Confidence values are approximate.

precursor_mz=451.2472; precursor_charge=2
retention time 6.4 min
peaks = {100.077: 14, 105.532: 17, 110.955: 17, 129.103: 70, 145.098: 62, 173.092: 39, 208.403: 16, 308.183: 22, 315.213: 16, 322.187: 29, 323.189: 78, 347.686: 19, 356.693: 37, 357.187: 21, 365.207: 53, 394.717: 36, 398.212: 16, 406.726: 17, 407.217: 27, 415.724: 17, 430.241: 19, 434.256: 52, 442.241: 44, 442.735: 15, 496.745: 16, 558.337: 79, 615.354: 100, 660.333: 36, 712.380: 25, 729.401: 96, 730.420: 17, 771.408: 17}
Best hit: ATNGPASRK, 99%
Modified residues: none | Share of listed intensity explained: 62% | Bond coverage: 4 of 8 | Protein match: Large ribosomal subunit protein bL20 (rplT, B2ULJ1) | Protein's organism: Akkermansia muciniphila | Precursor neutral mass: 900.480 Da | Residues the ladder does not order: P5-K9
Fragment matches: y5 558.337; y6 615.354; y6++ 308.183; y7 729.401; y7++ 365.207; y8++ 415.724; b2 173.092; y1-H2O 129.103; y7-NH3 712.380; y7-NH3++ 356.693; y8-H2O++ 406.726; y8-NH3++ 407.217; a2 145.098; prec-H2O++ 442.241; prec-NH3++ 442.735

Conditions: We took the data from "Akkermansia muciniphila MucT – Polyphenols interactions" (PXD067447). organism=Akkermansia muciniphila ATCC BAA-835. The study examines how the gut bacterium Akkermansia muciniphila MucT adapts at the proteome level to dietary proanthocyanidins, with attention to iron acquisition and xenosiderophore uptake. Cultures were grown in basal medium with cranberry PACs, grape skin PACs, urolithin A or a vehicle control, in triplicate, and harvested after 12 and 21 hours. The sample: strain: MucT (ATCC BAA-835); material: cells; medium: basal medium; treatment: vehicle control; time: 21 h. The protease here was trypsin. Mass spectrometer Orbitrap Exploris 480, fragmentation HCD.